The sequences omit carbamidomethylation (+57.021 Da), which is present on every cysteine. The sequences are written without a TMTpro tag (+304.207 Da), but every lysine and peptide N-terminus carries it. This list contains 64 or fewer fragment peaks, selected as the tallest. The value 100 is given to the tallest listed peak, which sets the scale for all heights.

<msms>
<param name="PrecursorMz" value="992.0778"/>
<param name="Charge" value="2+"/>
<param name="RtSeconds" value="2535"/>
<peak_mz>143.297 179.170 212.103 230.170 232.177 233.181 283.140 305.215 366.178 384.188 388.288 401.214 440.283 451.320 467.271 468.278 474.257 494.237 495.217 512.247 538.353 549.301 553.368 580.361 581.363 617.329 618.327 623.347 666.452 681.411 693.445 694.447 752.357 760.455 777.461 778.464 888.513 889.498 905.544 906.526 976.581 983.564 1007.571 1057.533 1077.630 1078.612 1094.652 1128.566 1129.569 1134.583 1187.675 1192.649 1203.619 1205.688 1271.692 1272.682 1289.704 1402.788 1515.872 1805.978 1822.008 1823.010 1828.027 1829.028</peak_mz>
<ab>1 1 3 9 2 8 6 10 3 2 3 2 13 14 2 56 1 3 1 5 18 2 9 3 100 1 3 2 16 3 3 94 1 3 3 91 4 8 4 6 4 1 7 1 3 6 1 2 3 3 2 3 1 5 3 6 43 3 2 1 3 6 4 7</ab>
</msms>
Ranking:
- YLIPNATQPE(me)SK - 90%
PTMs: methylation on E10
Elemental formula: C78[13C]14H149N17[15N]4O26
Calculated monoisotopic mass: 1982.1334 Da
Intensity explained: 86%
Backbone bonds with an ion: 11 of 11
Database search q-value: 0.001
Protein match: 14-3-3 protein beta/alpha (YWHAB, P31946)
Protein positions: 106-117
Order taken from the database: none
Peaks accounted for:
internal PN	212.103
internal PNA	283.140
intact tag	305.215
internal PNAT	384.188
a1	440.283
y1	451.320
b1	468.278
internal PNATQ	512.247
y2	538.353
a2	553.368
b2	581.363
a3	666.452
y3	681.411
b3	694.447
y4-H2O	760.455
y4	778.464
b5-NH3	888.513
y5-NH3	889.498
b5	905.544
y5	906.526
b6	976.581
precursor-NH3^2+	983.564
y6	1007.571
b7	1077.630
y7	1078.612
b8-H2O	1187.675
y8	1192.649
b8	1205.688
y9-H2O	1271.692
y9-NH3	1272.682
y9	1289.704
y10	1402.788
y11	1515.872

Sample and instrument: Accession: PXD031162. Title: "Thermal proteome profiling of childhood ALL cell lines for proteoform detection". Source species: Homo sapiens. Sample conditions: material: cells; health: childhood B cell precursor acute lymphoblastic leukemia; extract: soluble protein after heat treatment; fraction: 57. Digestion was done with trypsin. Which instrument and fragmentation? Q Exactive HF and HCD.